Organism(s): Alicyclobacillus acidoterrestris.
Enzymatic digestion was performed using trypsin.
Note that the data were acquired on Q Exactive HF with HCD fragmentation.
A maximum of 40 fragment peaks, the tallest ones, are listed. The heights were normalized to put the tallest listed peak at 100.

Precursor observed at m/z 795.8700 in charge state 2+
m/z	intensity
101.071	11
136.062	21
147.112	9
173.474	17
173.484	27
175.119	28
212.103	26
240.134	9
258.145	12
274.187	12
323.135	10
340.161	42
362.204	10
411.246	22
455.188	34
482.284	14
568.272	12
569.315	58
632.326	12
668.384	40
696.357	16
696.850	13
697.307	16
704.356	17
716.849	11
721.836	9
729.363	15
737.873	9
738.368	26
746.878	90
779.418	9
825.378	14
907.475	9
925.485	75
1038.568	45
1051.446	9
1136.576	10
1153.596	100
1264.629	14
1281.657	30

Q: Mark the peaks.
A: 175.119 = y1, 274.187 = y2, 411.246 = y3, 482.284 = y4, 569.315 = y5, 668.384 = y6, 925.485 = y8, 1038.568 = y9, 1153.596 = y10, 1281.657 = y11, 779.418 = y7-NH3, 907.475 = y8-H2O, 1136.576 = y10-NH3, 1264.629 = y11-NH3, 632.326 = y11-H2O^2+, 696.357 = y12-H2O^2+, 696.850 = y12-NH3^2+, 212.103 = b2-H3PO4, 340.161 = b3-H3PO4, 455.188 = b4-H3PO4, 568.272 = b5-H3PO4, 825.378 = b7-H3PO4, 746.878 = precursor-H3PO4^2+, 240.134 = int. VSA-H2O, 258.145 = int. VSA, 101.071 = imm. Q

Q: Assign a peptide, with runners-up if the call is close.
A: T(ph)QQDLEQVSAHVR (confident)

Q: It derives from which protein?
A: 3-ketoacyl-ACP reductase (K1I37_13760, T0BLM9), residues 38 to 50.

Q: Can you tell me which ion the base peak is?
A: Assignment for m/z 1153.596: y10, i.e. the last 10 residues (DLEQVSAHVR), charge 1+.

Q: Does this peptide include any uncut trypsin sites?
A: No.